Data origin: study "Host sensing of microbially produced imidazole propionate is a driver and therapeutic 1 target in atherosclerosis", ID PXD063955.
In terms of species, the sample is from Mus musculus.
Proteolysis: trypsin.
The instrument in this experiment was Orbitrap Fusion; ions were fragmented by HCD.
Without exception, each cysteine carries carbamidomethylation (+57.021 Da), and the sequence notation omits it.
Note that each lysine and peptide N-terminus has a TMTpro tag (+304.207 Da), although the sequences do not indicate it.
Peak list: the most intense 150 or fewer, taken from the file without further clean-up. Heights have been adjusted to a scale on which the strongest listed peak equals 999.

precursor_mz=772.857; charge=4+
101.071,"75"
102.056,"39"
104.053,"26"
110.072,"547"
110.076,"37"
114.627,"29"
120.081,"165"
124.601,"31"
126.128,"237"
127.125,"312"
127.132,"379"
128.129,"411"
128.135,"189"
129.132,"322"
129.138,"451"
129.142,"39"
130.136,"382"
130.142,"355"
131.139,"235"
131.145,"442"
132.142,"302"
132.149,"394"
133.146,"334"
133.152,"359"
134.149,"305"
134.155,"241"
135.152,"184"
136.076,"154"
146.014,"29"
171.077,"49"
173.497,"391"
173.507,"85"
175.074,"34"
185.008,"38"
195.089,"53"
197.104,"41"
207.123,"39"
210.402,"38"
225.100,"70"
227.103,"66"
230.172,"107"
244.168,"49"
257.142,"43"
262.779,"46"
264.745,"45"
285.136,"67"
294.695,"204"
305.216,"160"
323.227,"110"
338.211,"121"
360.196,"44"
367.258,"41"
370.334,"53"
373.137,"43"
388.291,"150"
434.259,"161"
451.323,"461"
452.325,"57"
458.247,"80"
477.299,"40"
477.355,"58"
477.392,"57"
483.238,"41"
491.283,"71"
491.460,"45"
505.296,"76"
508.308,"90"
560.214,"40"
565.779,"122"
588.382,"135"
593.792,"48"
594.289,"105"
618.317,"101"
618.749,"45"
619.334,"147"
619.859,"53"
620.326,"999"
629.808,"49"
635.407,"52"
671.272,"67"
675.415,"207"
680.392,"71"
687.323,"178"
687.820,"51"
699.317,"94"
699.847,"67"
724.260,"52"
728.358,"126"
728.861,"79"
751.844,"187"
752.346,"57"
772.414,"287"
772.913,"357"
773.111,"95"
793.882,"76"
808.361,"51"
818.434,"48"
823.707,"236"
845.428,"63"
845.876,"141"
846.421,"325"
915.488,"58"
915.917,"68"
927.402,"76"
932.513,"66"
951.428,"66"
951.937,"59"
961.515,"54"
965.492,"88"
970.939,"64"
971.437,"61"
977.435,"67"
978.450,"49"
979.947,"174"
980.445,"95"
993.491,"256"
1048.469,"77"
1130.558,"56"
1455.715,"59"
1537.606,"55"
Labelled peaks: 451.323: y1, 588.382: y2, 294.695: y2(2+), 675.415: y3, 338.211: y3(2+), 932.513: y5, 618.317: y8(2+), 699.847: y9(2+), 1455.715: y10, 728.358: y10(2+), 793.882: y11(2+), 915.917: y13(2+), 951.428: y14(2+), 979.947: y15(2+), 1048.469: y16(2+), 699.317: y16(3+), 823.707: y19(3+), 434.259: b1, 505.296: b2, 620.326: b3, 846.421: b5, 993.491: b6, 1130.558: b7, 565.779: b7(2+), 594.289: b8(2+), 629.808: b9(2+), 687.323: b10(2+), 751.844: b11(2+), 845.876: b13(2+), 927.402: b14(2+), 915.488: y5-NH3, 458.247: y5-NH3(2+), 970.939: y15-H2O(2+), 808.361: b12-H2O(2+), 477.299: a2, 965.492: a6, 195.089: HG internal, 197.104: SH-CO internal, 225.100: SH internal, 227.103: PE internal, 257.142: FH-CO internal, 285.136: FH internal, 373.137: DQE internal, 101.071: imm(Q), 102.056: imm(E), 104.053: imm(M), 110.072: imm(H), 120.081: imm(F), 136.076: imm(Y), 305.216: intact tag, 126.128: tag reporter, 127.125: tag reporter, 127.132: tag reporter, 128.129: tag reporter, 128.135: tag reporter, 129.132: tag reporter, 129.138: tag reporter, 129.142: tag reporter, 130.136: tag reporter, 130.142: tag reporter, 131.139: tag reporter, 131.145: tag reporter, 132.142: tag reporter, 132.149: tag reporter, 133.146: tag reporter, 133.152: tag reporter, 134.149: tag reporter, 134.155: tag reporter, 135.152: tag reporter, 452.325: y1 13C, 687.820: b10(2+) 13C, 728.861: y10(2+) 13C, 752.346: b11(2+) 13C, 951.937: y14(2+) 13C, 971.437: y15-H2O(2+) 13C, 980.445: y15(2+) 13C
Proposed peptide: EADPEFHGADEMGYSTDQESHK
Confidence: 0.99
Chemical formula: C119[13C]14H196N30[15N]4O48S
Intensity explained: 79%
Organism: Mus musculus
Residues whose order the peaks leave open: P4-E5, S15-D17, Q18-E19